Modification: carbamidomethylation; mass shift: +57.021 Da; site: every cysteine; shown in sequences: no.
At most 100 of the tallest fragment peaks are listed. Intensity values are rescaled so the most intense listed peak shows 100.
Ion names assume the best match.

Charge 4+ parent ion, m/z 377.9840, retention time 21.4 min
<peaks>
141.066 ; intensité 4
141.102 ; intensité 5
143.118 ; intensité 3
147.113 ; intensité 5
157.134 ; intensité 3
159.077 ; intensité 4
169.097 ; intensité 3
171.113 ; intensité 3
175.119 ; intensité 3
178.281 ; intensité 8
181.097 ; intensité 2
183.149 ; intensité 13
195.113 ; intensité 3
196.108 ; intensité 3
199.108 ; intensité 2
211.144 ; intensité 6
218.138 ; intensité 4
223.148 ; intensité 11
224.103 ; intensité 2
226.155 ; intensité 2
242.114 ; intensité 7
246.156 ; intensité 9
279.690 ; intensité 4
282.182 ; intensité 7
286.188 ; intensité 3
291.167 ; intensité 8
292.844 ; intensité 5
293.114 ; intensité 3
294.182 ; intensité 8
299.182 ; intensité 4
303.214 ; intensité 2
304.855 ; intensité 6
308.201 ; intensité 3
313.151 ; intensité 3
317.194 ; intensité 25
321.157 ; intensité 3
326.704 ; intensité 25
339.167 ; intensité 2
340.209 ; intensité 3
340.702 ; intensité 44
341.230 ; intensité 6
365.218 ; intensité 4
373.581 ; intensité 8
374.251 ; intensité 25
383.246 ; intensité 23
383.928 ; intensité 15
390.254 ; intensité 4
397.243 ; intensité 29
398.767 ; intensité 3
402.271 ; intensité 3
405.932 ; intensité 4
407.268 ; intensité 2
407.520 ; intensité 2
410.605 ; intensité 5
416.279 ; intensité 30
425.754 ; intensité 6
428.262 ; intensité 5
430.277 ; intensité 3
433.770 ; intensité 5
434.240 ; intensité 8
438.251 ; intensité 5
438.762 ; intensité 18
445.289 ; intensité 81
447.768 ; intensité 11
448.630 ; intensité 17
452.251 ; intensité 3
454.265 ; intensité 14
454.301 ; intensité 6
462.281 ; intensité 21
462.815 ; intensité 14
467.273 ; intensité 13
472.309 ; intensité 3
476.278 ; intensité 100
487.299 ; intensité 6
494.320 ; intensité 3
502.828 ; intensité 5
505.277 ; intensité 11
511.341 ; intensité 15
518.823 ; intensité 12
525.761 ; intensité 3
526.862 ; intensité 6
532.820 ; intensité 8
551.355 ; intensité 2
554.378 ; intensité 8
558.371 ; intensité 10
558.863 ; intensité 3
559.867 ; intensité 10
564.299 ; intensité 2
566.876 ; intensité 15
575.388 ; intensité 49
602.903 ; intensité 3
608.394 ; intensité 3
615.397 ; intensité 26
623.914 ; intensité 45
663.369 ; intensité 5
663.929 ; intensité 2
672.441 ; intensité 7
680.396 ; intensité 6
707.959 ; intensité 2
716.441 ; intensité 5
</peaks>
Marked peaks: y1 +K 147.113 | y2 +R 303.214 | y3 +A 374.251 | y4 +A 445.289 | y4^2 223.148 | y5 +L 558.371 | y5^2 279.690 | y6 +G 615.397 | y6^2 308.201 | y7 +T 716.441 | b5^2 291.167 | b6 +V 680.396 | b6^2 340.702 | b7^2 +I 397.243 | b8^2 +T 447.768 | b9^2 +G 476.278 | b10^2 +L 532.820 | y2-NH3 286.188 | y4-NH3 428.262 | b5-NH3 564.299 | b6-NH3 663.369 | b8-H2O^2 438.762 | b9-H2O^2 467.273 | TG-H2O internal 141.066 | GL-CO internal 143.118 | TG internal 159.077 | GL internal 171.113 | AAR internal 299.182
First choice: RRPNGVITGLAARK
Estimated confidence: 0.99
Mods: none | Formula: C64H117N25O17 | Monoisotopic mass: 1507.9059 Da | Precursor mass error: +0.6 ppm | Intensity explained: 43% | Backbone bonds with an ion: 9 of 13 | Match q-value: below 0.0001 | Taxon: Homo sapiens | Neutral mass: 1507.907 Da

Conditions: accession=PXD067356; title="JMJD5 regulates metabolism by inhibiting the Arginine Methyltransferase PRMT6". Organisms in this study: Homo sapiens and Mus musculus. Conditions of this sample: genotype: JMJD5 catalytically dead mutant. Enzymatic digestion was performed using trypsin. Precursors were fragmented using HCD; instrument: Orbitrap Fusion Lumos.